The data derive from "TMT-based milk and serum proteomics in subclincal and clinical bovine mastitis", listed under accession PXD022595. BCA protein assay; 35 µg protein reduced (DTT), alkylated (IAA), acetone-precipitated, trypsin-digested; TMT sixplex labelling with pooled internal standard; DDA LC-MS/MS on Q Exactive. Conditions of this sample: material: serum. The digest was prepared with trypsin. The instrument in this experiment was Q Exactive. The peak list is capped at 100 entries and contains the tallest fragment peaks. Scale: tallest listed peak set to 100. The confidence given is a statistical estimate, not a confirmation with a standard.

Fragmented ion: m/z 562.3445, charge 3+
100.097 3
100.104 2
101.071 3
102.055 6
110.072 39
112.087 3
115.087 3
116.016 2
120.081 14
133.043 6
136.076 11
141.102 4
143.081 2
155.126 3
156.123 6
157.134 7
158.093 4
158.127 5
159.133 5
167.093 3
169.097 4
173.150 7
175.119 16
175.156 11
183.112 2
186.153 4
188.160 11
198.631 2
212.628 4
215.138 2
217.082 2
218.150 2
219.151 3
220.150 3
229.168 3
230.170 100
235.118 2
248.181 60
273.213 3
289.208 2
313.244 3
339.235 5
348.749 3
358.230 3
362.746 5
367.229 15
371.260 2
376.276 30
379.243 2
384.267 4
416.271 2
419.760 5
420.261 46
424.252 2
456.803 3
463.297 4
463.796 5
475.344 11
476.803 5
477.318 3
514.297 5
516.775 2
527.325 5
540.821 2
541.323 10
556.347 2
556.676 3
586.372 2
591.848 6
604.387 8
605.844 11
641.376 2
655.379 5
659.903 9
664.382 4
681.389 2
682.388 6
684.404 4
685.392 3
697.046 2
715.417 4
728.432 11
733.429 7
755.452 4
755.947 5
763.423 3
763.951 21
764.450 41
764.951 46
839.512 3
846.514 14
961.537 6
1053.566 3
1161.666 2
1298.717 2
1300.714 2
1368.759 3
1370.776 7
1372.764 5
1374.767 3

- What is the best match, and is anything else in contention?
  [TMT6plex]-HK[TMT6plex]DLEEVK[TMT6plex] (prob. 99%)

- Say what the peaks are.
  y1 376.276 | y2 475.344 | y3 604.387 | y4 733.429 | y5 846.514 | y6 961.537 | y7++ 659.903 | b1 367.229 | b2++ 362.746 | b3 839.512 | b3++ 420.261 | b4++ 476.803 | b5++ 541.323 | b6++ 605.844 | b7++ 655.379 | y3-H2O 586.372 | y4-H2O 715.417 | a1 339.235 | E immonium 102.055 | H immonium 110.072 | cleaved tag 230.170

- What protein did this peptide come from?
  Apolipoprotein A-I (APOA1, P15497), residues 110 to 117.

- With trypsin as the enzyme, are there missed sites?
  1 (after K2).

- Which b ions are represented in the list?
  b1, b2, b3, b4, b5, b6 and b7.

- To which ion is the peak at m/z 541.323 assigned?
  That's b5++ at m/z 541.323, in other words the first 5 residues (HKDLE), charge 2+.